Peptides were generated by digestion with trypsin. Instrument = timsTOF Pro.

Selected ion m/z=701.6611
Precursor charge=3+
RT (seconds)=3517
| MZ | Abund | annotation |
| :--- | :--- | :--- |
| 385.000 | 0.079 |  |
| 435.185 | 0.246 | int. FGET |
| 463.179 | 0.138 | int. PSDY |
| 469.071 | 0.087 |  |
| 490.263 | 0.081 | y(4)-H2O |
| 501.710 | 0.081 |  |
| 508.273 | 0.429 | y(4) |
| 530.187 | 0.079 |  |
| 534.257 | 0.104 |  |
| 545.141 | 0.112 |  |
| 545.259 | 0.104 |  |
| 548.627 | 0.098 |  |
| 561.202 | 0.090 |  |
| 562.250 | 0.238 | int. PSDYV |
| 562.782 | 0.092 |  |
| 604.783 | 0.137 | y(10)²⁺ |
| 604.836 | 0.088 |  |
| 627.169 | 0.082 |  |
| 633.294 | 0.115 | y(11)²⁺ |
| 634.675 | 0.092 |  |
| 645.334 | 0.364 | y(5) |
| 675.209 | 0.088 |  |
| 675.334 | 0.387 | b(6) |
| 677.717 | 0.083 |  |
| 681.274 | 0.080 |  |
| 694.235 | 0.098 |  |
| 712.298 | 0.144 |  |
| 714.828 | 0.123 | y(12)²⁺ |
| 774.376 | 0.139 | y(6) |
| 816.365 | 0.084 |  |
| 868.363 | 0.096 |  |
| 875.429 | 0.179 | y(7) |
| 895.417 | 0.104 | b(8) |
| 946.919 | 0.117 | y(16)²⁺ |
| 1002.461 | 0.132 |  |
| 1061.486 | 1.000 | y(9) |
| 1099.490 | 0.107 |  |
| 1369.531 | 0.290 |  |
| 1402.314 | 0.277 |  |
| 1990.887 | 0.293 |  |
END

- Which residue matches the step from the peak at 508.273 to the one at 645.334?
  The match is histidine (H): gap 137.061, residue mass 137.059.

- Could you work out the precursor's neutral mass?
  First m/z − 1.00728, then × 3: 2101.961 Da.

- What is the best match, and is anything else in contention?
  #1 LPSDYVYGFGETEHPTYK - 0.99